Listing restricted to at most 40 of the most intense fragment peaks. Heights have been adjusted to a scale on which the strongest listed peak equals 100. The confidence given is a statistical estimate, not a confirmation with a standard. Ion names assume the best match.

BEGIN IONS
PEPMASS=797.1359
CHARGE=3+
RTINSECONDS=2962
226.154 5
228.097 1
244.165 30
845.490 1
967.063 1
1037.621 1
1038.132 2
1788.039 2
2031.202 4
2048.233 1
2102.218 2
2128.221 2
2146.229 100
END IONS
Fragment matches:
| m/z | ion |
|---|---|
| 226.15 | y2-H2O |
| 228.10 | b3-H2O |
| 244.17 | y2 |
| 1788.04 | b18-NH3 |
| 2031.20 | b20 |
| 2128.22 | b21-H2O |
| 2146.23 | b21 |
Peptide candidates:
1. ASSIVVSGTPVRRPVGQILLDPK (toss-up, 60%)
2. something else (toss-up, 40%)

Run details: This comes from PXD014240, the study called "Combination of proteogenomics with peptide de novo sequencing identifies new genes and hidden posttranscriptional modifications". Material from Sordaria macrospora was analysed. Experimental condition: strain: R19027 (wild type); genotype: wild type; genome: PRJNA391581; material: mycelium; time: 7 days; medium: BMM liquid medium; method: trypsin digestion, pH 8. The proteins underwent trypsin digestion.